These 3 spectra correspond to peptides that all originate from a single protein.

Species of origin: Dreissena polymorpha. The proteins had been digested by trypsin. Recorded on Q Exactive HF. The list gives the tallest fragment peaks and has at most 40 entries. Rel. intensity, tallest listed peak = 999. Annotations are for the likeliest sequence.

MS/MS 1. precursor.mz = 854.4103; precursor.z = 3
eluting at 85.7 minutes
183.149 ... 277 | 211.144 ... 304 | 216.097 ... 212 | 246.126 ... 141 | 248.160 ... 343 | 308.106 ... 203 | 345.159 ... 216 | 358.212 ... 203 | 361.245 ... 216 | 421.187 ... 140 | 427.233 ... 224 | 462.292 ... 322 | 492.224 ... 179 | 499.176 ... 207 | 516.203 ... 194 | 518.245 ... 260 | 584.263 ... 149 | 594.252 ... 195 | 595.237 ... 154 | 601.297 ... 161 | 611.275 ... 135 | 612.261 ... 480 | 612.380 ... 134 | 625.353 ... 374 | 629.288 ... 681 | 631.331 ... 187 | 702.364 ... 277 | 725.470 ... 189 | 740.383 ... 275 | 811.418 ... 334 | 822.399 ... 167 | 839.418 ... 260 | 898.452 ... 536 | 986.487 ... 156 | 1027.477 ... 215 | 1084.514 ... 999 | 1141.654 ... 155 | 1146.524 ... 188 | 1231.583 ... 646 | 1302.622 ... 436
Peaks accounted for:
y2	248.160
y3	361.245
y4	462.292
y5	625.353
y6	740.383
y7	811.418
y8	898.452
y10	1084.514
y11	1231.583
y12	1302.622
b2	216.097
b5	516.203
b6	629.288
b8	839.418
b9	986.487
b10	1146.524
b5-NH3	499.176
b6-H2O	611.275
b6-NH3	612.261
b8-NH3	822.399
a6	601.297
internal-IP-CO	183.149
internal-IP	211.144
internal-FC(+57.02)	308.106
internal-C(+57.02)LA	345.159
internal-PIF	358.212
internal-IFC(+57.02)	421.187
internal-FC(+57.02)LA	492.224
internal-PIFC(+57.02)	518.245
internal-PIFC(+57.02)L	631.331
internal-PIFC(+57.02)LA	702.364
Interpretation: TNEGNIPIFC(+57.02)LAFGESADYTLTK
Match confidence: 99%

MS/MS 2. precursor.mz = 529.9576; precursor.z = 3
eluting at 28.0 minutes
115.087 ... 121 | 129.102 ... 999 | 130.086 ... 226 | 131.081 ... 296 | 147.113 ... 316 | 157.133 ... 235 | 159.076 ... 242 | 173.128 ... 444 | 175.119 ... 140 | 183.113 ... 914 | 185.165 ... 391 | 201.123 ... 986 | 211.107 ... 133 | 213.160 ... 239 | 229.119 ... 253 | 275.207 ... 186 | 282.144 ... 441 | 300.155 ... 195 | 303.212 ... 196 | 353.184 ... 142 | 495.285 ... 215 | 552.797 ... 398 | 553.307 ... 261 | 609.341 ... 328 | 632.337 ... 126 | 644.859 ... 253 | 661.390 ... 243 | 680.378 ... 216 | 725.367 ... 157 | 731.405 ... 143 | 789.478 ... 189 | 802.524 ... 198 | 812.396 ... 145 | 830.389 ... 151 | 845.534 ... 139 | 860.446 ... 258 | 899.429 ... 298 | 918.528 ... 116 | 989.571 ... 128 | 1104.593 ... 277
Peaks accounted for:
y1	147.113
y2	275.207
y6	661.390
y7	789.478
y8	918.528
y9	989.571
y9 2+	495.285
y10	1104.593
y10 2+	552.797
y11 2+	609.341
y12 2+	644.859
y13 2+	680.378
b2	229.119
b3	300.155
y1-H2O	129.102
y1-NH3	130.086
b2-H2O	211.107
b3-H2O	282.144
b4-H2O	353.184
a2	201.123
Interpretation: EVAAIDAEKSDALKK
Match confidence: 99%

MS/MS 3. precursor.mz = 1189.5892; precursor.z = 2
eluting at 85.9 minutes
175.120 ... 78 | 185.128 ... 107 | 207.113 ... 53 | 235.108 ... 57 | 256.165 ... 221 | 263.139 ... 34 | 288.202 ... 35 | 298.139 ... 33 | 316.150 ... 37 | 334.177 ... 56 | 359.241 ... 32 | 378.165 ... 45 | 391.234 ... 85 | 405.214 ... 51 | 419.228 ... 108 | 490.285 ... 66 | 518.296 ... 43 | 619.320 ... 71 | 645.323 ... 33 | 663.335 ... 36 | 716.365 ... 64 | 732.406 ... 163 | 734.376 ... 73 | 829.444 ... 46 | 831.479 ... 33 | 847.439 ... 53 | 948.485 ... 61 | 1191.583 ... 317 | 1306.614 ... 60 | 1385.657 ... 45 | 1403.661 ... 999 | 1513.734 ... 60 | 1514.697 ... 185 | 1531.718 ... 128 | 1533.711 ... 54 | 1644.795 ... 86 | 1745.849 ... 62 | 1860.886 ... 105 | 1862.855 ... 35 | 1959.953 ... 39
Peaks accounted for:
y1	175.120
y2	288.202
y3	359.241
y4	490.285
y5	619.320
y6	732.406
y7	847.439
y8	948.485
y10	1191.583
y11	1306.614
y12	1403.661
y14	1644.795
y15	1745.849
y16	1860.886
y17	1959.953
b2	185.128
b3	256.165
b4	419.228
b5	518.296
b7	734.376
b14	1531.718
y12-H2O	1385.657
b7-H2O	716.365
b8-H2O	829.444
b14-H2O	1513.734
b14-NH3	1514.697
a4	391.234
internal-AY-CO	207.113
internal-AY	235.108
internal-YV	263.139
internal-VDT-H2O	298.139
internal-VDT	316.150
internal-AYV	334.177
internal-YVD	378.165
Interpretation: ALAYVDTLQPDGWTDIEMALR
Match confidence: 99%

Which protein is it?
Uncharacterized protein (DPMN_117771, A0A9D4JPL9).

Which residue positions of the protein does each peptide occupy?
ALAYVDTLQPDGWTDIEMALR (337-357), TNEGNIPIFCLAFGESADYTLTK (403-425), EVAAIDAEKSDALKK (564-578).

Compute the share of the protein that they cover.
Of 884 residues, they cover 59 (7%).